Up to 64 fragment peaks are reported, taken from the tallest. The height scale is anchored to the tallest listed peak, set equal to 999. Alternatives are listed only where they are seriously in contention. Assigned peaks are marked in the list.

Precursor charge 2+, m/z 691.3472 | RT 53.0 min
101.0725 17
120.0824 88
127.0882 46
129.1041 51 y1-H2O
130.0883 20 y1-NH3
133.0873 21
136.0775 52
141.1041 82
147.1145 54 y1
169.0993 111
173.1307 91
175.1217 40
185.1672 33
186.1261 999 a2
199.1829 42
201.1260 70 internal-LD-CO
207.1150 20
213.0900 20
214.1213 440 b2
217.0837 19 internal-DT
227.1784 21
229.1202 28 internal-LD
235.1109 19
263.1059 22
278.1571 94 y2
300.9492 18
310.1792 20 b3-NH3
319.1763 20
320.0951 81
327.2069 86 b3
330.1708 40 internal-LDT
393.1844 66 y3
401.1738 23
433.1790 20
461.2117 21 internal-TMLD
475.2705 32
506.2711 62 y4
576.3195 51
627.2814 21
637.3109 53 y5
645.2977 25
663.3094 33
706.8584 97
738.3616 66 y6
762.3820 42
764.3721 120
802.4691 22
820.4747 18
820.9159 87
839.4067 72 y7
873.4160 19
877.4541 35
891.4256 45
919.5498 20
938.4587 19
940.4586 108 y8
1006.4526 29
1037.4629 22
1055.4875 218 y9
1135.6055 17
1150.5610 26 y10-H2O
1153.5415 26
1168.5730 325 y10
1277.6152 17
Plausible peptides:
1. NVLDTTTMLDMK [99%]
Mods: none | Chemical formula: C57H100N14O21S2 | Precursor mass error: +12.3 ppm | Bonds covered: 10 of 11 | Neutral mass: 1380.680 Da | Stretches of unproven order: N1-V2

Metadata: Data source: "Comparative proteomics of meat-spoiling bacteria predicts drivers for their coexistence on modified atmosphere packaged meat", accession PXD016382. Sample conditions: material: bacterial cells; medium: meat simulation medium; time: exponential growth phase. Cleavage enzyme: trypsin. MS instrument: Q Exactive HF-X | fragmentation: HCD.